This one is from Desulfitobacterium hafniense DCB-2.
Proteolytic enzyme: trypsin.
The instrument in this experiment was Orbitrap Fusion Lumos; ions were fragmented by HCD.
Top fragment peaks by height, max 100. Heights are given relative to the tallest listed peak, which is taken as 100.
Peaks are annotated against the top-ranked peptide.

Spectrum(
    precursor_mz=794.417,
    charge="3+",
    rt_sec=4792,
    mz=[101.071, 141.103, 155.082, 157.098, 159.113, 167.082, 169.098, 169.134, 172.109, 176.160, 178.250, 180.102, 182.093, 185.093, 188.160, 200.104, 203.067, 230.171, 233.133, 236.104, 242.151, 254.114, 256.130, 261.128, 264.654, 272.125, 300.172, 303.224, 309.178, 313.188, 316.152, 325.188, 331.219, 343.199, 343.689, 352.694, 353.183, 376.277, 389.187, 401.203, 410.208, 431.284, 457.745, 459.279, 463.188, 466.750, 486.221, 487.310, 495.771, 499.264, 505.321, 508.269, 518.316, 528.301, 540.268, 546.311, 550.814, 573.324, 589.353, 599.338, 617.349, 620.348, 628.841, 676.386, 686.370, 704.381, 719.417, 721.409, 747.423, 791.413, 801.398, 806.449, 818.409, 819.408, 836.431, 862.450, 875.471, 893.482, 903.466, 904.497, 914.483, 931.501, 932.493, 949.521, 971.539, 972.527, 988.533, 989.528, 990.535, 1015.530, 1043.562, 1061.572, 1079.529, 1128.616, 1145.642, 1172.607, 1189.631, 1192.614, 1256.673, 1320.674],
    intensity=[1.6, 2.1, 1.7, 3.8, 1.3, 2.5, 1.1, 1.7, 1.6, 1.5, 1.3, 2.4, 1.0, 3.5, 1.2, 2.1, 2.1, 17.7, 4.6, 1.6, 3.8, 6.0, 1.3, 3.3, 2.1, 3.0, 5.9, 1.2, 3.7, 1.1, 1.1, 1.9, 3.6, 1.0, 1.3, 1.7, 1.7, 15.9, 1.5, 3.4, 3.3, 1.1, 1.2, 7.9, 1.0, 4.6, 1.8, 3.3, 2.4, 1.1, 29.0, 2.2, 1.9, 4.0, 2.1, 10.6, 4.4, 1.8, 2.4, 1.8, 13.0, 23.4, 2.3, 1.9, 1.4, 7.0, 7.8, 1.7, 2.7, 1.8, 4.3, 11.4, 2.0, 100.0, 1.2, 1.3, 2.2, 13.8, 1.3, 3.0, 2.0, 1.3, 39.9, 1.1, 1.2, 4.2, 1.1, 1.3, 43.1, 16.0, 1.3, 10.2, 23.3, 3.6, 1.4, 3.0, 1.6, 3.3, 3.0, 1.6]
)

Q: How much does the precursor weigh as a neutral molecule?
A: 2380.229 Da, the result of (m/z minus 1.00728) times 3.

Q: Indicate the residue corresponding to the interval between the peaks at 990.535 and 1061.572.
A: Gap 71.037: alanine (A), residue mass 71.037.

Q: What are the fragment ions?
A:
376.277 y1
505.321 y2
620.348 y3
719.417 y4
806.449 y5
893.482 y6
990.535 y7
495.771 y7^2
1061.572 y8
1189.631 y9
331.219 b1
459.279 b2
546.311 b3
617.349 b4
704.381 b5
819.408 b6
932.493 b7
1079.529 b8
1192.614 b9
1320.674 b10
487.310 y2-H2O
875.471 y6-H2O
972.527 y7-H2O
1043.562 y8-H2O
1172.607 y9-NH3
528.301 b3-H2O
599.338 b4-H2O
686.370 b5-H2O
801.398 b6-H2O
914.483 b7-H2O
1015.530 b8-CH4SO
1128.616 b9-CH4SO
1256.673 b10-CH4SO
303.224 a1
431.284 a2
518.316 a3
589.353 a4
676.386 a5
791.413 a6
904.497 a7
141.103 internal-AP-CO
157.098 internal-PS-CO
167.082 internal-PS-H2O
169.098 internal-AP
172.109 internal-QA-CO
185.093 internal-PS
200.104 internal-QA
203.067 internal-SD
233.133 internal-LM(+15.99)-CO
242.151 internal-IQ
254.114 internal-PSS-H2O
256.130 internal-APS
261.128 internal-LM(+15.99)
272.125 internal-PSS
313.188 internal-IQA
316.152 internal-SDL
389.187 internal-M(+15.99)IQ
463.188 internal-SDLM(+15.99)
486.221 internal-PSSVD
101.071 imm(Q)
230.171 cleaved tag

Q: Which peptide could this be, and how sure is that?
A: (+229.16)-TQSASDLM(+15.99)IQAPSSVDEK(+229.16) (confidence 0.99)

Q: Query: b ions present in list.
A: b1, b2, b3, b4, b5, b6, b7, b8, b9 and b10.

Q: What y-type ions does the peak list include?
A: y1, y2, y3, y4, y5, y6, y7, y8 and y9.

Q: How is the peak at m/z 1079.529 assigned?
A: Identity of m/z 1079.529: b8 - the first 8 residues (TQSASDLM), charge 1+.